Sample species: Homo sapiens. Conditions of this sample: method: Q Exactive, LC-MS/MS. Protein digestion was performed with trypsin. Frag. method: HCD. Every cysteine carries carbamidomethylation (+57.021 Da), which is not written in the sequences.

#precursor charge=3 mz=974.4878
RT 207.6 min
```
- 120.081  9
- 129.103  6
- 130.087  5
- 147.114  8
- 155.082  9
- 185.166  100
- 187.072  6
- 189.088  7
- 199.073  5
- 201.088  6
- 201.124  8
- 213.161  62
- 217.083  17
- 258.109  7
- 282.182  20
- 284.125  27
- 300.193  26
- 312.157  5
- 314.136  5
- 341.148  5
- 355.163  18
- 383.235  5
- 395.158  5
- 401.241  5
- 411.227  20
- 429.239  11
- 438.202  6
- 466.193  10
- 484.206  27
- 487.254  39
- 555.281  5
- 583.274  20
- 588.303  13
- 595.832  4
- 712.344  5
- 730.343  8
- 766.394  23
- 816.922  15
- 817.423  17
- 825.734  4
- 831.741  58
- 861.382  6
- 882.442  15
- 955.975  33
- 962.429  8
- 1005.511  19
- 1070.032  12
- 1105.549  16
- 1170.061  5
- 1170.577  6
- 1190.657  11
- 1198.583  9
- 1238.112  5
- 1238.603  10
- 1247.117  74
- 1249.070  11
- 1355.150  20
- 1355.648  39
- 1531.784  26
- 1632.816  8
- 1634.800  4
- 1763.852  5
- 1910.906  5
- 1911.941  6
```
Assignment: VISEPGEAEVFMTPEDFVRSITPNEK
Match confidence: confident
Mods: none; Elemental formula: C129H201N31O44S; Calculated mass: 2920.4164 Da; Matched intensity: 84%; Organism: Homo sapiens; Observed mass: 2920.442 Da
Annotated peaks:
185.17 → a2
1247.12 → y22++
213.16 → b2
1355.65 → y24++ iso1
487.25 → y4
955.98 → y16++
484.21 → internal-PGEAE
284.13 → internal-EPG
300.19 → b3
1531.78 → y13
766.39 → y13++
583.27 → internal-PGEAEV
1355.15 → y24++
282.18 → b3-H2O
411.23 → b4-H2O
1005.51 → y17++
355.16 → internal-PGEA
217.08 → internal-SE
817.42 → y14++ iso1
1105.55 → y19++
882.44 → y15++
816.92 → y14++
588.30 → y5
1070.03 → y18++
429.24 → b4
1190.66 → y10
1238.60 → y22-NH3++
120.08 → imm F
1198.58 → y21++
155.08 → internal-PG
147.11 → y1
201.12 → internal-IS
1632.82 → y14
258.11 → internal-GEA
189.09 → internal-SE-CO
187.07 → internal-GE
129.10 → y1-H2O
201.09 → internal-EA
199.07 → internal-SE-H2O
1238.11 → y22-H2O++
341.15 → internal-PNE
1763.85 → y15
130.09 → y1-NH3
314.14 → internal-SEP
401.24 → a4
1170.06 → y20++
595.83 → y10++